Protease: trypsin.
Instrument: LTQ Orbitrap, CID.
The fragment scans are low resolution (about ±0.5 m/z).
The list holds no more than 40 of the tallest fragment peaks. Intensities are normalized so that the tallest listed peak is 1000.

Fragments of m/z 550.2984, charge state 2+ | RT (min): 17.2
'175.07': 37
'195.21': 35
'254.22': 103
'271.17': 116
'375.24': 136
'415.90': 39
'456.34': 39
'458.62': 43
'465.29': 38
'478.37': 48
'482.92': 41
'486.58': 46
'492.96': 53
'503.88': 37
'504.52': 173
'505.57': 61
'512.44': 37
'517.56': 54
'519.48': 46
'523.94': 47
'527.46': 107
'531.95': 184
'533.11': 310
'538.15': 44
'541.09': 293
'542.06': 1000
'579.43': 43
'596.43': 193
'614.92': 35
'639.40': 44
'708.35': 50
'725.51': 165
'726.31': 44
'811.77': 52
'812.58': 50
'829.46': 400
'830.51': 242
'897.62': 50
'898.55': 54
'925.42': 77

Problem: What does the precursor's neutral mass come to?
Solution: Neutral mass = 2 × (m/z − 1.00728) = 1098.582 Da.

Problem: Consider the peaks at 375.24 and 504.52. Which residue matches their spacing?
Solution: The gap equals 129.28 and corresponds to glutamate (E), which has a residue mass of 129.04.

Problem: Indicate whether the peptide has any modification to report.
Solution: No, nothing to report.

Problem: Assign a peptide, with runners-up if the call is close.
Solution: NRPVEESLR
Confidence in the match: near certain

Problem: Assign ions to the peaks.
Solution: y1 175.07 | b2-NH3 254.22 | b2 271.17 | y3 375.24 | y4 504.52 | y4 isotope 505.57 | p-H2O++ 541.09 | b5-NH3 579.43 | b5 596.43 | b6-NH3 708.35 | b6 725.51 | b6 isotope 726.31 | y7 829.46 | y7 isotope 830.51 | a8 897.62 | b8 925.42

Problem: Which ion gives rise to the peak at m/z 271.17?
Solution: The peak at m/z 271.17 is assigned to b2, which represents the first 2 residues (NR), charge 1+.

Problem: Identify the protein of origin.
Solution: glutamine--tRNA ligase (Tb09.160.3730, Q38F32), residues 217 to 225.